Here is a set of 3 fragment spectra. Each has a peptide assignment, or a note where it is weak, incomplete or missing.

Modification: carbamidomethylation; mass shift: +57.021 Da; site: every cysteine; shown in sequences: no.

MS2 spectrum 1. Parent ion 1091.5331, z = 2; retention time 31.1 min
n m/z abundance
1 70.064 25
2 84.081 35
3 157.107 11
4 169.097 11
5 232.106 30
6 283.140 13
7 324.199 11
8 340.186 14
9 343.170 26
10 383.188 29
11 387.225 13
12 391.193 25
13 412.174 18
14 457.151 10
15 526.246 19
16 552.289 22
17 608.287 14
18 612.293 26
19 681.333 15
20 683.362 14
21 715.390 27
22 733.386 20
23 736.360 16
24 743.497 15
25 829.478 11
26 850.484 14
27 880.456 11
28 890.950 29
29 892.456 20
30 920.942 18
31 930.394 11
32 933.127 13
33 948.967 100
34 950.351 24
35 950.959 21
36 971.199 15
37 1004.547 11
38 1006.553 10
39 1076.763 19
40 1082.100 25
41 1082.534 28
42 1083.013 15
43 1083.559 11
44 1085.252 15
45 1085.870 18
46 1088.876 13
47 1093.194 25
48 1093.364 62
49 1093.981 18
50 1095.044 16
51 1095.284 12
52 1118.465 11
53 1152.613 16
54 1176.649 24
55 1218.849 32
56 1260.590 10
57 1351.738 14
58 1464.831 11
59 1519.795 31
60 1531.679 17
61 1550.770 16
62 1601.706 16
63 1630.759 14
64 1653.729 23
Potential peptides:
  VADPIEVGIAAEGLQEMFVR and a potassium ion in place of a proton (+37.956 Da), position not fixed by the fragments (confidence 40%)
Labelled peaks: {"y_17^2": 948.967, "y_14": 1519.795, "b_4": 383.188, "parent-H2O^2": 1082.534, "immonium P": 70.064, "y_4": 552.289, "parent-NH3^2": 1083.013, "y_5": 681.333, "b_16": 1630.759, "y_1-H2O": 157.107, "b_13": 1260.590}

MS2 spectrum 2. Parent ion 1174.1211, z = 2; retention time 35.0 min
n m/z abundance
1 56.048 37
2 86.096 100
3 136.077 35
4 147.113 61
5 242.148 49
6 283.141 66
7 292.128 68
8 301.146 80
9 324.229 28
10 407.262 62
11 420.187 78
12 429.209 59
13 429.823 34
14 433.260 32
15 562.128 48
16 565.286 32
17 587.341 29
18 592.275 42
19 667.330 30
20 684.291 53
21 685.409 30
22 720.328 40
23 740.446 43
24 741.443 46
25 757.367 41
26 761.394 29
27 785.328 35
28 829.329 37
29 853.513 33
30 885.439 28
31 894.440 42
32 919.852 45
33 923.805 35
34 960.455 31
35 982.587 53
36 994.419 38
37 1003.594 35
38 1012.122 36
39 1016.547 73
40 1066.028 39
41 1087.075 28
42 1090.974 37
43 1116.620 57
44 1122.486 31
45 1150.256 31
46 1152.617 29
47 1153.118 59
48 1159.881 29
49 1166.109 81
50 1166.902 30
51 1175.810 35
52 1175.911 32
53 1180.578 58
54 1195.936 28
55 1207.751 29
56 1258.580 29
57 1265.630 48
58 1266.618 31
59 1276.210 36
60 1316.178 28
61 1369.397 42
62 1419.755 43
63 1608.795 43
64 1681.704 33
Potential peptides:
  (carb)-GSLQYQFGSELLQLPVHLFK (confidence 40%)
Labelled peaks: {"immonium L/I": 86.096, "b_3": 301.146, "QYQ internal": 420.187, "FGS internal": 292.128, "b_3-H2O": 283.141, "y_3": 407.262, "y_1": 147.113, "b_4": 429.209, "y_6": 740.446, "b_5": 592.275, "b_6": 720.328, "b_9-NH3": 994.419, "immonium Y": 136.077, "y_7": 853.513, "b_10-H2O": 1122.486, "y_10": 1207.751}

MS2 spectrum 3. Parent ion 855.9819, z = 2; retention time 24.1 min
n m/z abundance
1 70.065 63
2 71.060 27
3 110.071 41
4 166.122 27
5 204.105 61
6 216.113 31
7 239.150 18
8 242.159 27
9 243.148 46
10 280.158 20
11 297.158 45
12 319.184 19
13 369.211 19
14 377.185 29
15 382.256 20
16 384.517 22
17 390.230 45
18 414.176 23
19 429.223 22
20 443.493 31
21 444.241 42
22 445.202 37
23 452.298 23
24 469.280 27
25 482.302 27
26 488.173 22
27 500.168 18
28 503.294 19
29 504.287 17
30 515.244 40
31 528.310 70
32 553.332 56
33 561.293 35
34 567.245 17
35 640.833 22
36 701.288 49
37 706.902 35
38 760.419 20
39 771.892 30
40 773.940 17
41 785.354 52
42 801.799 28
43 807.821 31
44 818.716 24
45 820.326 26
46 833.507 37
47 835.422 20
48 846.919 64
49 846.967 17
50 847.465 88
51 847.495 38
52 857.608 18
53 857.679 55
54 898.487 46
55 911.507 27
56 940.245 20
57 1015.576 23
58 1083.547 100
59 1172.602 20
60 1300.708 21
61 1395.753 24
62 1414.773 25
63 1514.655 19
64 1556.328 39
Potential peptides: no reliable match

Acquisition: The digestion used trypsin. Fragmentation type: CID.